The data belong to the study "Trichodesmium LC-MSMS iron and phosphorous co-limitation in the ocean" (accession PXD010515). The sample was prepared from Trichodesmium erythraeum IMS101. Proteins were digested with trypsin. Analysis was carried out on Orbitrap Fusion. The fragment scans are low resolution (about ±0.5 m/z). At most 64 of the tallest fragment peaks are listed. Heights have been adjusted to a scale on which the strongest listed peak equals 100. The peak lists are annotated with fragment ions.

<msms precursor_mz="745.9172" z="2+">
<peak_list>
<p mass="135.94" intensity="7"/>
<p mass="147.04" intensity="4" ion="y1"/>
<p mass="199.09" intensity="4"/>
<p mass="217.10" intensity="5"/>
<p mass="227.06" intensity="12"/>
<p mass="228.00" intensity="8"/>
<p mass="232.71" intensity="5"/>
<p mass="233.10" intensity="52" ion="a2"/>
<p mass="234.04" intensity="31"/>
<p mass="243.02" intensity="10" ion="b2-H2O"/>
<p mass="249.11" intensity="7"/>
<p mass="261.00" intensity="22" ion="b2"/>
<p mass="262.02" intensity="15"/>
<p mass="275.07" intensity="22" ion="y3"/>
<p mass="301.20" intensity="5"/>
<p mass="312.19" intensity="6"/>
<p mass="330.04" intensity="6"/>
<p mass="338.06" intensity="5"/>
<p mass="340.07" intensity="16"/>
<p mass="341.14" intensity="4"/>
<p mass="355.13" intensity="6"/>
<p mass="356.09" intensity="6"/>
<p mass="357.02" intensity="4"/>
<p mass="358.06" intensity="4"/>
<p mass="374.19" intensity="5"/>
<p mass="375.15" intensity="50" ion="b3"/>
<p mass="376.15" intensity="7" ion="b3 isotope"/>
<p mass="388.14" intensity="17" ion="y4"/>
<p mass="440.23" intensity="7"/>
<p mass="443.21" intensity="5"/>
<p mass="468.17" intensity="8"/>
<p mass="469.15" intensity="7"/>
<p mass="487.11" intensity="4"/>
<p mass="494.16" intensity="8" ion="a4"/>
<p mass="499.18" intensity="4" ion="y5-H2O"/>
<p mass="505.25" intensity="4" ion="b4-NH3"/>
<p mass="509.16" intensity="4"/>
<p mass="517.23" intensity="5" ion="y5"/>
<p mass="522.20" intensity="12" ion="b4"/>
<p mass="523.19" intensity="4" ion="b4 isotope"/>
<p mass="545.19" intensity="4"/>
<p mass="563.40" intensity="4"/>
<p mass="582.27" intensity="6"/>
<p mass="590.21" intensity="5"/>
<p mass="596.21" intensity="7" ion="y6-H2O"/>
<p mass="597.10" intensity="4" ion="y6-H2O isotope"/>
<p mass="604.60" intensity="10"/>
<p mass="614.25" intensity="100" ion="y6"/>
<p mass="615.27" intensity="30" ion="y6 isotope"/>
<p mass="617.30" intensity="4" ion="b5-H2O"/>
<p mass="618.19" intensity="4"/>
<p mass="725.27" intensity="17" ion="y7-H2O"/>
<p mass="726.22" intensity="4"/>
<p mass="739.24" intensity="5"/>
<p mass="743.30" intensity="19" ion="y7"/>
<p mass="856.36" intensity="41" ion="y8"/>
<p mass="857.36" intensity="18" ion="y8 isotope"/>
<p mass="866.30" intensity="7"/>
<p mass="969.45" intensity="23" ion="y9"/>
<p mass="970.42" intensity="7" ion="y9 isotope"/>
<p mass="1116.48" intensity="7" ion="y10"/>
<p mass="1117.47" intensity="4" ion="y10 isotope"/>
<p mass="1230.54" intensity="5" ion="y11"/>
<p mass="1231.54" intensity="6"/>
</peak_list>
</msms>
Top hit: FINFILEPEIGAK, 0.99
Formula: C72H111N15O19 | Precursor error: +1.2 ppm | Bonds covered: 10 of 12 | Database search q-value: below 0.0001 | Protein: Extracellular solute-binding protein, family 1 (Tery_2816, Q110T2) | Position in protein: 276-288 | Precursor neutral mass: 1489.820 Da | Order not shown by the fragments: F1-I2, G11-A12